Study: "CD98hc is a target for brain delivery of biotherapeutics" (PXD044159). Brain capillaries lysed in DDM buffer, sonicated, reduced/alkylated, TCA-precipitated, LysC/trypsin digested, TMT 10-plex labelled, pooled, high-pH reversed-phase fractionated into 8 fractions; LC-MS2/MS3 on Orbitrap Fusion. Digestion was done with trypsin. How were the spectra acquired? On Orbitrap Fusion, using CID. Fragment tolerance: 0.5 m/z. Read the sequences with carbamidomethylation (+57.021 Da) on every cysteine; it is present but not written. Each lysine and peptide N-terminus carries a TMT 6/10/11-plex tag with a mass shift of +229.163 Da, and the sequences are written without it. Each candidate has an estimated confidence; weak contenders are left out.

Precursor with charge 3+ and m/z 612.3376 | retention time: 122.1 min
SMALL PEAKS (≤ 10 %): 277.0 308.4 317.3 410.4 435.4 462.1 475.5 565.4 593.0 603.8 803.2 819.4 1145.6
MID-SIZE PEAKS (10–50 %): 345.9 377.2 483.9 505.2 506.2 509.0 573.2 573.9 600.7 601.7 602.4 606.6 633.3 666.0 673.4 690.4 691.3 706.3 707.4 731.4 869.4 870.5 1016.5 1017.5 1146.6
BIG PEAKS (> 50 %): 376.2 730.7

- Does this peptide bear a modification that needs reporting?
  No modification to report.

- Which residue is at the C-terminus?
  Lysine (K).

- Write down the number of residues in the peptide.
  11 residues in total.

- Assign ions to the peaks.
  376.2 [y1+ +K] | 505.2 [y2+ +E] | 633.3 [y3+ +Q] | 317.3 [y3++] | 690.4 [y4+ +G] | 345.9 [y4++] | 819.4 [y5+ +E] | 410.4 [y5++] | 483.9 [y6++ +F] | 706.3 [b4+] | 869.4 [b5+ +Y] | 435.4 [b5++] | 1016.5 [b6+ +F] | 509.0 [b6++] | 1145.6 [b7+ +E] | 573.2 [b7++] | 601.7 [b8++ +G] | 666.0 [b9++ +Q] | 730.7 [b10++ +E] | 673.4 [y4-NH3+] | 462.1 [b2-H2O+] | 593.0 [b8-H2O++] | 565.4 [y7++ or a3+] | 606.6 [prec-H2O+++] | 377.2 [y1+ 13C] | 506.2 [y2+ 13C] | 691.3 [y4+ 13C]

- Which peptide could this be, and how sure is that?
  1. YSLLYFEGQEK (99%)

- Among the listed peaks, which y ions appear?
  y1, y2, y3, y4, y5 and y6.

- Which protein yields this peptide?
  Collagen alpha-2(IV) chain (COL4A2, P08572), residues 1515 to 1525.

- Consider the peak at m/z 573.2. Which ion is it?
  m/z 573.2 is due to b7++, that is, the first 7 residues (YSLLYFE), charge 2+.

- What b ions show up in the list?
  b4, b5, b6, b7, b8, b9 and b10.